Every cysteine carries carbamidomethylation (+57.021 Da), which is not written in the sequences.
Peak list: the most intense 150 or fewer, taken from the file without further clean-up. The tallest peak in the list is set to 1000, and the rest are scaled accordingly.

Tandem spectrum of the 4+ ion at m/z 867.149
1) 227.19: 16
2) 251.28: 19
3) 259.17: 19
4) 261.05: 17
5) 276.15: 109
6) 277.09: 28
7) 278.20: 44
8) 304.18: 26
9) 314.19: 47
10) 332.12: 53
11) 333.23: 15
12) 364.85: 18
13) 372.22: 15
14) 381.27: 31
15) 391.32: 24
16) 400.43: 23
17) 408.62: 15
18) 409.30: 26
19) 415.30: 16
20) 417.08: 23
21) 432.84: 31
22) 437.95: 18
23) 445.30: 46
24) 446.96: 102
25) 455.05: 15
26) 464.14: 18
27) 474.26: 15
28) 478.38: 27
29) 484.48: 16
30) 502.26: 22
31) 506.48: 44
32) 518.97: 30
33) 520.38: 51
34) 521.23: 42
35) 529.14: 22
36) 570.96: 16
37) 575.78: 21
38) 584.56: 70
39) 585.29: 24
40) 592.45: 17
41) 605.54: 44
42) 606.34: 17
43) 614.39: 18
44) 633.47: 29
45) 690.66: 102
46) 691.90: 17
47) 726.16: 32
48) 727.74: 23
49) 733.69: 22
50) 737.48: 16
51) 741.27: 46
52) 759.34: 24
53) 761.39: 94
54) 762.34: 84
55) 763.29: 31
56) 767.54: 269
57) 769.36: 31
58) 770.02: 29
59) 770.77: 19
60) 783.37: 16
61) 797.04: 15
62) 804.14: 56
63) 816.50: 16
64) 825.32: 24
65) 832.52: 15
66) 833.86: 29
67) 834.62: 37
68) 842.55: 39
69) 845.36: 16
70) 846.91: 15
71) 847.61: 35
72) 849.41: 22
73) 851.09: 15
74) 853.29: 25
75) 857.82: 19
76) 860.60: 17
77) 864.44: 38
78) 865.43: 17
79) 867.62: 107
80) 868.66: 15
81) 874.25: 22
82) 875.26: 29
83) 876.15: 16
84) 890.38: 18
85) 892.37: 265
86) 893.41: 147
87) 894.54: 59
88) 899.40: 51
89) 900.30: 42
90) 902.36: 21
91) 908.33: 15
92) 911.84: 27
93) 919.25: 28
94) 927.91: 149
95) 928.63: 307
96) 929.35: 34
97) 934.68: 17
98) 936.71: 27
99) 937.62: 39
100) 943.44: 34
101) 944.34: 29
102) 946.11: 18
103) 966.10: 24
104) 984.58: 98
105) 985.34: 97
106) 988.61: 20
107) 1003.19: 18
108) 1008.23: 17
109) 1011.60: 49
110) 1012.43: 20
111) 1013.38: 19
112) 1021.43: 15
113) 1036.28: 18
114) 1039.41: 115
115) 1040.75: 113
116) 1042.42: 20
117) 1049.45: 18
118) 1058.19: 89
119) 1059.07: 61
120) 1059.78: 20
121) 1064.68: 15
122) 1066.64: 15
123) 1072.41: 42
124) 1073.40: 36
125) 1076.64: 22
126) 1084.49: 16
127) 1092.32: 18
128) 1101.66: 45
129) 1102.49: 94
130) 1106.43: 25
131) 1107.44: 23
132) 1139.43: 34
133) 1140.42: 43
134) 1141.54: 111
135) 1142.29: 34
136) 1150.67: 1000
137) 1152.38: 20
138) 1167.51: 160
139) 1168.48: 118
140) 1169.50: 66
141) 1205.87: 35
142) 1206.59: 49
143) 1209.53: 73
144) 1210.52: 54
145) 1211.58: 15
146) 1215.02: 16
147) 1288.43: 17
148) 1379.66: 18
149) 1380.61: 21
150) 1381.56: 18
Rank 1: FRCPEAMFQPSFLGMESAGIHETSYNSIMK
Probability correct: 99%
Modified residues: only the fixed ones
Elemental formula: C152H229N39O46S4
Share of listed intensity explained: 27%
Bond coverage: 17 of 29
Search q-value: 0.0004
Protein: Actin-1 (act-1, P0DM41)
Protein's organism: Caenorhabditis elegans
Measured neutral mass: 3464.567 Da
Peak identities: 276.15 a2; 278.20 y2; 304.18 b2; 391.32 y3; 446.96 b7 2+; 478.38 y4; 690.66 y12 2+; 761.39 b6; 833.86 y15 2+; 842.55 y7; 892.37 b7; 893.41 b7 isotope; 899.40 y16 2+; 927.91 y17 2+; 943.44 y8; 984.58 y18 2+; 1039.41 b8; 1058.19 y19 2+; 1167.51 b9; 1168.48 b9 isotope; 1209.53 y10; 1210.52 y10 isotope

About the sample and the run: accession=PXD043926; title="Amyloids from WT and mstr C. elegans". Sample origin: Caenorhabditis elegans. Conditions of this sample: strain: N2; genotype: wild type; material: whole worms; time: young adult; extract: amyloid enrichment (water-recovered, NaCl-precipitated insoluble fraction). Peptides were generated by digestion with trypsin. Instrument: Orbitrap Fusion Lumos, HCD. Fragment masses are of low resolution, good to about 0.5 m/z.